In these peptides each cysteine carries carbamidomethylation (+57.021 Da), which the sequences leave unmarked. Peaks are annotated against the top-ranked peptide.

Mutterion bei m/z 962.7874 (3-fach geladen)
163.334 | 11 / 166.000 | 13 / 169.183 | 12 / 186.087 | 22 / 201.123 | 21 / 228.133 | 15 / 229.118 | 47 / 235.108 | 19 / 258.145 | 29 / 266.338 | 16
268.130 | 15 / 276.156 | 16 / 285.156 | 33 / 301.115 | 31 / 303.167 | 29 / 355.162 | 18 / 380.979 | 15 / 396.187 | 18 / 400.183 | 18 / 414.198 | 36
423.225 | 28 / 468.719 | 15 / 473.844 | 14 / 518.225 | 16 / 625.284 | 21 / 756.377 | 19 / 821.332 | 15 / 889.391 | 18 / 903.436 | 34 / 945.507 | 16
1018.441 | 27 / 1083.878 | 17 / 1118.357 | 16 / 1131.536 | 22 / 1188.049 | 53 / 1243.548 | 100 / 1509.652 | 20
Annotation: y2 (276.16) | y3 (423.23) | y5 (625.28) | y7 (889.39) | y8 (1018.44) | y10 (1243.55) | y12 (1509.65) | b2 (229.12) | b4 (414.20) | b19 2+ (1131.54) | b3-H2O (268.13) | b4-H2O (396.19) | a2 (201.12) | a3 (258.15) | internal-GQ (186.09) | internal-QV (228.13) | internal-GQV (285.16) | internal-DGQ (301.12) | internal-PQE (355.16) | internal-DGQV (400.18) | internal-PQEY (518.23)
Possible peptides:
* LDGQVLDFKDFVEHPQEYTSDFEK (strong, 90%)
PTMs: none
Monoisotopic mass: 2885.3396 Da
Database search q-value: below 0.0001
Observed mass: 2885.340 Da

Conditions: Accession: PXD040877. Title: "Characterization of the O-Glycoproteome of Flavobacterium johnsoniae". The sample under study is from Flavobacterium johnsoniae UW101. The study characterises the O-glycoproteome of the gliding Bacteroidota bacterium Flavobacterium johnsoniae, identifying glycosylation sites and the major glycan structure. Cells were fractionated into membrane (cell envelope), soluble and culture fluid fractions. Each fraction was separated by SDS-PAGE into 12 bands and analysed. Recorded for this sample: strain: UW101; extract: SDS-PAGE gel bands, trypsin digest. enzyme=trypsin. MS instrument: Orbitrap Fusion Lumos.